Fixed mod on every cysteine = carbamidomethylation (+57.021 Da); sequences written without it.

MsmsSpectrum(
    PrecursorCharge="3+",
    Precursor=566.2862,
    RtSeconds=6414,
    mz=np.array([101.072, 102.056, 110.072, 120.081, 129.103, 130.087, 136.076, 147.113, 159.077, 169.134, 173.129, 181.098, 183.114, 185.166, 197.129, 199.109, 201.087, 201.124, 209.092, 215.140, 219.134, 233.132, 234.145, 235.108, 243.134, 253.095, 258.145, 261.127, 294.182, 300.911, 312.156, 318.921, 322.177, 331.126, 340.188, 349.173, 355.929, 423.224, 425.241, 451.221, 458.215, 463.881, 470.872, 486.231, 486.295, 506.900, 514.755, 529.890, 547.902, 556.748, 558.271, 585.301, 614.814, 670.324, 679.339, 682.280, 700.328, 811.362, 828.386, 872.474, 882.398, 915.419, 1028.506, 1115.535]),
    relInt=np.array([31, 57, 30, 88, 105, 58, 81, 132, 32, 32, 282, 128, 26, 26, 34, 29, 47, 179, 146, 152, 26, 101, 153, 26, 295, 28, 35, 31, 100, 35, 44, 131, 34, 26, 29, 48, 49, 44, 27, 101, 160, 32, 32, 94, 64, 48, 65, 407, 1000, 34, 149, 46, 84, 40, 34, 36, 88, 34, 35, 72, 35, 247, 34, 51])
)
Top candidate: EPLEISISQDVHDSK (confidence 99%)
Modified residues: none; Precursor mass error: +3.1 ppm; Explained intensity: 36%; Bond coverage: 12 of 14; Species: Homo sapiens; Residues the ladder does not order: E1-L3
Labelled peaks:
y1 147.113
y2 234.145
y3 349.173
y4 486.231
y5 585.301
y6 700.328
y7 828.386
y8 915.419
y8²⁺ 458.215
y9 1028.506
y9²⁺ 514.755
y10 1115.535
y10²⁺ 558.271
y11²⁺ 614.814
y12²⁺ 679.339
b3 340.188
y1-H2O 129.103
y1-NH3 130.087
y4-NH3²⁺ 235.108
y7-NH3 811.362
y12-H2O²⁺ 670.324
b2-H2O 209.092
b3-H2O 322.177
b4-H2O 451.221
a1 102.056
a2 199.109
SQD internal 331.126
imm Q 101.072
imm H 110.072

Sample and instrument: Organism(s): Homo sapiens. Sample conditions: material: colorectal tissue, microdissected cells (FFPE); clinical group: adenoma. The peptides result from digestion with trypsin. The peptide ions were fragmented by HCD.